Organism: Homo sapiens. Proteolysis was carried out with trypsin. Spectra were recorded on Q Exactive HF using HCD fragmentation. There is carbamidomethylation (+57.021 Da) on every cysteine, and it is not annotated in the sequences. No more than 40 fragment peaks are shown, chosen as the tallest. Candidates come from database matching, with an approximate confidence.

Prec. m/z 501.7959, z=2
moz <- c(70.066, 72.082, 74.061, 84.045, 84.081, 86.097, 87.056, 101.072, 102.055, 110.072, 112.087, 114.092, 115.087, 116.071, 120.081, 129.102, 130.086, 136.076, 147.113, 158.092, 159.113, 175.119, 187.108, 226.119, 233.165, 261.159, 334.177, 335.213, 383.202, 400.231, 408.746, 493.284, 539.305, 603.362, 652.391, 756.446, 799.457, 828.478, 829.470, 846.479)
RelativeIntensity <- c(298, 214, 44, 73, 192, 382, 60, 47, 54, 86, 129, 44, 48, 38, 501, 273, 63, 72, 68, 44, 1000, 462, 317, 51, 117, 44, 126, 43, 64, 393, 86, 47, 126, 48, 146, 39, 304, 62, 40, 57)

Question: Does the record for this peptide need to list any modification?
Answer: No, there is none to report.

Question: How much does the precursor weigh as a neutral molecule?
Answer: 1001.577 Da [(m/z − 1.00728) × 2].

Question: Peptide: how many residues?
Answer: It contains 8 residues.

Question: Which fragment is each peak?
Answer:
175.119 y1+ +R
400.231 y3+ +PQ
335.213 y5++ +LR
408.746 y6++ +F
187.108 b2+ +SV
334.177 b3+ +F
603.362 b5+ +LR
828.478 b7+ +PQ
158.092 y1-NH3+
383.202 y3-NH3+
539.305 y4-NH3+
652.391 y5-NH3+
799.457 y6-NH3+
159.113 a2+
493.284 p-NH3++
226.119 int PQ
233.165 int FL-CO
261.159 int FL
70.066 immonium P
72.082 immonium V
84.045 immonium Q-NH3
86.097 immonium L/I
101.072 immonium Q
112.087 immonium R-NH3
120.081 immonium F

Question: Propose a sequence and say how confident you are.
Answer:
- SVFLRPQR (99%)

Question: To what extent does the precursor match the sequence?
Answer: From the calculated m/z, 501.7958, an error of +0.2 ppm follows.